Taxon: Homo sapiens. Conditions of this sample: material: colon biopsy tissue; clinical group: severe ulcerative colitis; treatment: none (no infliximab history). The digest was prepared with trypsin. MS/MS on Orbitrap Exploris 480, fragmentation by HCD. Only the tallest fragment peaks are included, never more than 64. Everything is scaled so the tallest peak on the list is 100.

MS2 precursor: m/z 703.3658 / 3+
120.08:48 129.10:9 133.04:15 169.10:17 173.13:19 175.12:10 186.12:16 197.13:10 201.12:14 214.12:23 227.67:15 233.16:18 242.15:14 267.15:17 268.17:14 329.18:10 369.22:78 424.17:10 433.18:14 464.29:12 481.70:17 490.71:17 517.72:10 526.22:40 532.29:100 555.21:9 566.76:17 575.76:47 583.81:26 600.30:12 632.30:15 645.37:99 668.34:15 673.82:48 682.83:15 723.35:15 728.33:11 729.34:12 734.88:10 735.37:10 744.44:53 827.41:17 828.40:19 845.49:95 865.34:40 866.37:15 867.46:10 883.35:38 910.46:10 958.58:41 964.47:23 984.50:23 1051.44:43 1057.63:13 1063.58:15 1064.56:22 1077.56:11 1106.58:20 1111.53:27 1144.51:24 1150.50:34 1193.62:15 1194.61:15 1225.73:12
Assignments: 175.12 (y1 +R) | 369.22 (y3 +PP) | 532.29 (y4 +Y) | 645.37 (y5 +L) | 744.44 (y6 +V) | 845.49 (y7 +T) | 958.58 (y8 +L) | 1057.63 (y9 +V) | 1225.73 (y11 +PA) | 555.21 (b6) | 883.35 (b10) | 490.71 (b11++ +P) | 1051.44 (b12 +A) | 526.22 (b12++) | 1150.50 (b13 +V) | 575.76 (b13++) | 632.30 (b14++ +L) | 682.83 (b15++ +T) | 865.34 (b10-H2O) | 433.18 (b10-H2O++) | 481.70 (b11-H2O++) | 566.76 (b13-H2O++) | 673.82 (b15-H2O++) | 723.35 (b16-H2O++) | 169.10 (internal PA) | 173.13 (internal TV-CO) | 201.12 (internal TV) | 268.17 (internal PAV)
Proposed peptides:
- DGHSASGPSSPAVLTVLYPPR, probability 99%
Modifications: none
Elemental formula: C93H146N26O30
Calculated monoisotopic mass: 2107.0698 Da
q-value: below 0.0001
Protein's organism: Homo sapiens